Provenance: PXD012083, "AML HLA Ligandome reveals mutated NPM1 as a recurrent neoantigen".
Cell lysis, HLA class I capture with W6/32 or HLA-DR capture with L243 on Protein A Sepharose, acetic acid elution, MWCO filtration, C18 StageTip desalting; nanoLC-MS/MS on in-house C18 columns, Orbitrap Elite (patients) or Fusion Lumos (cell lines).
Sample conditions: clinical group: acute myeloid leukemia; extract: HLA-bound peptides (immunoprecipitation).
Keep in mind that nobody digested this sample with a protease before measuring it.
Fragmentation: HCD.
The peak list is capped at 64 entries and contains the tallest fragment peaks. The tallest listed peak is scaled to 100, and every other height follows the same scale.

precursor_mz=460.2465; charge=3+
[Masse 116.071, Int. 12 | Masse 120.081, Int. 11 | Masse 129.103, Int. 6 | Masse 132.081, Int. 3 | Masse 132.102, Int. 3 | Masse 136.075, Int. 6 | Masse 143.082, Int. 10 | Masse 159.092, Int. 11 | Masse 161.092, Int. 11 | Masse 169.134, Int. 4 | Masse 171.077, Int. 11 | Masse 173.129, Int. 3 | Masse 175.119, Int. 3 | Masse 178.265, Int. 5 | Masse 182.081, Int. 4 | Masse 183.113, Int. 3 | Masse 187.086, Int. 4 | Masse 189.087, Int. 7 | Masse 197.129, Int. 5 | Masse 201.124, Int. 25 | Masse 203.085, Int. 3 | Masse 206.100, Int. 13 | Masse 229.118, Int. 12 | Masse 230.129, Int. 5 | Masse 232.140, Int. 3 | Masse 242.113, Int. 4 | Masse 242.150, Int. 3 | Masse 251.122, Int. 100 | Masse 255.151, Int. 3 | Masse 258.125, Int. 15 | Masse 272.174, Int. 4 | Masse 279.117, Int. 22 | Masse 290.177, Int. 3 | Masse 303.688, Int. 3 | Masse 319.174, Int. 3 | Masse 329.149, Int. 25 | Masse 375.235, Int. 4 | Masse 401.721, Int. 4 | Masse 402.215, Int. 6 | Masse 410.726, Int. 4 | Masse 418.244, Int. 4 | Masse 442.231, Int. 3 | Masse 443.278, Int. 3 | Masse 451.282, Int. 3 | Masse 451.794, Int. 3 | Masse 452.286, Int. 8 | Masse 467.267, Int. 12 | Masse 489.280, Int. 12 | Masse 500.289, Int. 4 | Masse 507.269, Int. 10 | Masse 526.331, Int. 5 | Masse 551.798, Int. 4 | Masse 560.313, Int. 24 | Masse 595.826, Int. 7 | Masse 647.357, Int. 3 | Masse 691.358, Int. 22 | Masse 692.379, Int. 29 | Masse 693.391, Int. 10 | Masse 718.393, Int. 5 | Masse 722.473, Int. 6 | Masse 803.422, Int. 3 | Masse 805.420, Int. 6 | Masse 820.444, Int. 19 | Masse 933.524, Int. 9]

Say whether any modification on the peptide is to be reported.
No modification to report.

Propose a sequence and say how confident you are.
STAWLQGKFQGR, probability 99%

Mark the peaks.
175.119 y1; 232.140 y2; 507.269 y4; 692.379 y6; 820.444 y7; 410.726 y7 2+; 933.524 y8; 467.267 y8 2+; 560.313 y9 2+; 595.826 y10 2+; 189.087 b2; 803.422 y7-NH3; 402.215 y7-NH3 2+; 551.798 y9-NH3 2+; 171.077 b2-H2O; 242.113 b3-H2O; 161.092 a2; 120.081 imm F; 159.092 imm W

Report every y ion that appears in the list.
y1, y2, y4, y6, y7, y8, y9 and y10.

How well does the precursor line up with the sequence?
With a calculated m/z of 460.2457, the error comes to +1.7 ppm.